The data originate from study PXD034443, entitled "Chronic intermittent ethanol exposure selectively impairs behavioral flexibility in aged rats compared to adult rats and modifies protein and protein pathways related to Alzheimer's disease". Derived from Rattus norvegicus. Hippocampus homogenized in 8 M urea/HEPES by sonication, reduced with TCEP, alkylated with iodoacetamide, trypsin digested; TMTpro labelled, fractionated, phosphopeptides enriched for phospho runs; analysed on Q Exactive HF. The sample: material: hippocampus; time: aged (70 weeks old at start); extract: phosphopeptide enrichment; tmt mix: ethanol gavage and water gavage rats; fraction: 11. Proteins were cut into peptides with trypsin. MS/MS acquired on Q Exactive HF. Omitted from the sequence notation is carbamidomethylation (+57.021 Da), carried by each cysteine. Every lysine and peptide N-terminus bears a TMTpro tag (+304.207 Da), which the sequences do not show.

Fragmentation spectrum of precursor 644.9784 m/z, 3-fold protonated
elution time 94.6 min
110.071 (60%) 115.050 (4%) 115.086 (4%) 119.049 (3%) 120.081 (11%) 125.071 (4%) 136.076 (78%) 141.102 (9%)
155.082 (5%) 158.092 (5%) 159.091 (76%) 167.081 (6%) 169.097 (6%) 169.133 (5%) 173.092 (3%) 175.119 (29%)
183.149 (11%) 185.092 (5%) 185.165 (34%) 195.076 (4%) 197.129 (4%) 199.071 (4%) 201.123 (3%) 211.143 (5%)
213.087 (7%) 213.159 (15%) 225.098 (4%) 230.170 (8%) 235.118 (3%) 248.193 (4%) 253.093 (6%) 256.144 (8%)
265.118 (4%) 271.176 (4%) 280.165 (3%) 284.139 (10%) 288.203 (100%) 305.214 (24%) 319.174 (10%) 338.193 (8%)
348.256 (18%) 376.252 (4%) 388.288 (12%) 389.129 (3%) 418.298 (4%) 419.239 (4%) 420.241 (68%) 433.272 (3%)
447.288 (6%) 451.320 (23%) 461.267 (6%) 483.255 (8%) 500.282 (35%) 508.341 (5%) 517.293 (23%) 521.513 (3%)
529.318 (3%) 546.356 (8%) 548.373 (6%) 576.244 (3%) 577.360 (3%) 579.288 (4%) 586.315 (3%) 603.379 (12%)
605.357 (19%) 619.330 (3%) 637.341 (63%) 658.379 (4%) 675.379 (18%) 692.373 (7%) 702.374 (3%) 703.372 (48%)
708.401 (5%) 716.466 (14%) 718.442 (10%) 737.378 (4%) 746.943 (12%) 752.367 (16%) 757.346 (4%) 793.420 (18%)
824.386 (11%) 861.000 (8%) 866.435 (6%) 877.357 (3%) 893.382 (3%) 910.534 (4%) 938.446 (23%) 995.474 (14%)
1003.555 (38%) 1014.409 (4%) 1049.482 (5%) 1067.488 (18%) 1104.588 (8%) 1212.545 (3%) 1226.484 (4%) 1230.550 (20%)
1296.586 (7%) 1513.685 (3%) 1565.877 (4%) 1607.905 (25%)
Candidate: DPWYEWDHPDLR
Assignment confidence: confident, 99%
Modified residues: only the fixed ones; Molecular formula: C84[13C]7H122N20[15N]2O25; Monoisotopic mass: 1931.9127 Da; Mass error: +0.3 ppm; Matched intensity: 62%; Bond coverage: 10 of 11; Order taken from the database: P9-D10
Ion assignments: y1 +R 175.119, y2 +L 288.203, y4 +PD 500.282, y5 +H 637.341, y5++ 319.174, y6 +D 752.367, y7 +W 938.446, y8 +E 1067.488, y9 +Y 1230.550, y11 +PW 1513.685, y11++ 757.346, b1 +D 420.241, b2 +P 517.293, b3 +W 703.372, b4 +Y 866.435, b5 +E 995.474, b7 +WD 1296.586, y1-NH3 158.092, y2-NH3 271.176, y4-NH3 483.255, y5-H2O 619.330, y8-H2O 1049.482, y9-H2O 1212.545, a3 675.379, PD-CO internal 185.092, PD internal 213.087, DH-CO internal 225.098, HP internal 235.118, DH internal 253.093, PW-CO internal 256.144, PW internal 284.139, PWYE internal 576.244, immonium H 110.071, immonium Y 136.076, immonium W 159.091, cleaved tag 305.214